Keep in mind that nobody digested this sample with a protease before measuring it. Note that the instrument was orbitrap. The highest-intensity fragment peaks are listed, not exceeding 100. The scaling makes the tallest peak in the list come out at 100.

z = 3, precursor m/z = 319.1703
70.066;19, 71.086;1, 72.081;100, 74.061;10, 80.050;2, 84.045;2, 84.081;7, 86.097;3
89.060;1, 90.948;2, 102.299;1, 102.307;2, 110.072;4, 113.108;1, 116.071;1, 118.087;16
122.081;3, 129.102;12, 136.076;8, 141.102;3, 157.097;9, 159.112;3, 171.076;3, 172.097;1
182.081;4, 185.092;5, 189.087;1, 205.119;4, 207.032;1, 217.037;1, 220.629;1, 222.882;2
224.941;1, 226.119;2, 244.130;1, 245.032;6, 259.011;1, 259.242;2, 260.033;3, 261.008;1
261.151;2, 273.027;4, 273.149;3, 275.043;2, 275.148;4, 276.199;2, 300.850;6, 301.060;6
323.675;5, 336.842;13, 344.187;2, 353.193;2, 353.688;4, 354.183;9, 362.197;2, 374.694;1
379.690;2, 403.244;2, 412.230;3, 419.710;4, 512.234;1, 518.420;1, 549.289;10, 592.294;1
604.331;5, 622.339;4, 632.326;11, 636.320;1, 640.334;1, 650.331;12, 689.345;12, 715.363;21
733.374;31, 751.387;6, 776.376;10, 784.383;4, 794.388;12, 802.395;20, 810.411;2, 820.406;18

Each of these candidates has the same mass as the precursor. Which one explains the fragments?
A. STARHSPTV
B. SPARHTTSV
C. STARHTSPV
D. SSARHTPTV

Candidate B, SPARHTTSV.

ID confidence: 99%
Fragment annotation: imm V at 72.081; b7-H2O at 733.374; imm P at 70.066; b8-H2O at 820.406; y1 at 118.087; b6 at 650.331; b6-H2O at 632.326; b5 at 549.289; imm T at 74.061; a2 at 157.097; b7 at 751.387; b2 at 185.092; y2 at 205.119; a6 at 622.339; b5++ at 275.148; imm H at 110.072; b8++ at 419.710; internal TS-H2O at 171.076; b4 at 412.230; internal TS at 189.087